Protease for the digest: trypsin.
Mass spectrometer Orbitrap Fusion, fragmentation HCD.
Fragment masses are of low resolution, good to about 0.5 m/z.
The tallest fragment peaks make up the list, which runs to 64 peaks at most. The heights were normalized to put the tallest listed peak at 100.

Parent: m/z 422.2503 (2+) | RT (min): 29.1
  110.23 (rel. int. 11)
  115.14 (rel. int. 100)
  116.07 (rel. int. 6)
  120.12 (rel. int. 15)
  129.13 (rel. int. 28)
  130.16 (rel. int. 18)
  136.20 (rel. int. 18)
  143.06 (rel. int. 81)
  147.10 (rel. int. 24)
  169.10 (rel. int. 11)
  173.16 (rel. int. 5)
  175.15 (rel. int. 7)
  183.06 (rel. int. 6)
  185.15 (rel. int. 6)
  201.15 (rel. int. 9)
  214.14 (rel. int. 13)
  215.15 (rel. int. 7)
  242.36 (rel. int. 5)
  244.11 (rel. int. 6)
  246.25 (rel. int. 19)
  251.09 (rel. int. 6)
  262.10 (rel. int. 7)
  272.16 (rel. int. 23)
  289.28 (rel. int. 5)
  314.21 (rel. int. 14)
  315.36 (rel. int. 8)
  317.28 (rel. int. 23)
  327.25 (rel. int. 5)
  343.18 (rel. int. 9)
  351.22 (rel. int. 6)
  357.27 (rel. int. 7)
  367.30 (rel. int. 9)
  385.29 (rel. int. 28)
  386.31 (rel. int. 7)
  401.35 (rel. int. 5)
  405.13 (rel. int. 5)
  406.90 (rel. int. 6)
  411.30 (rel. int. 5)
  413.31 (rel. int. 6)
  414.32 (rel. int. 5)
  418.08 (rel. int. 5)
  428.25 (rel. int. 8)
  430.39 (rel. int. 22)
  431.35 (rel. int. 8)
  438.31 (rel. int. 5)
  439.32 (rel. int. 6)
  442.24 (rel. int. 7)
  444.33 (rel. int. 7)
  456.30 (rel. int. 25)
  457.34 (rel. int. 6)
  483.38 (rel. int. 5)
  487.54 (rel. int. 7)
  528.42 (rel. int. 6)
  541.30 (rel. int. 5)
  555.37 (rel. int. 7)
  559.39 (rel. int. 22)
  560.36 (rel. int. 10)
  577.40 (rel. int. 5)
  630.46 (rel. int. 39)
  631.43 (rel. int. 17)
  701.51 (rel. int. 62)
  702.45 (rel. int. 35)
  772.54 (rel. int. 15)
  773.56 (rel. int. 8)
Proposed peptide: AAAAEIAVK (99%)
Chemical formula: C37H66N10O12; Precursor error: -0.1 ppm; Intensity explained: 57%; Bonds covered: 8 of 8; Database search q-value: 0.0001; Neutral mass: 842.486 Da; Stretches of unproven order: none
What each peak is:
115.14 a2
129.13 y1-H2O
143.06 b2
147.10 y1
214.14 b3
246.25 y2
317.28 y3
430.39 y4
431.35 y4 iso1
541.30 y5-H2O
559.39 y5
560.36 y5 iso1
630.46 y6
631.43 y6 iso1
701.51 y7
702.45 y7 iso1
772.54 y8
773.56 y8 iso1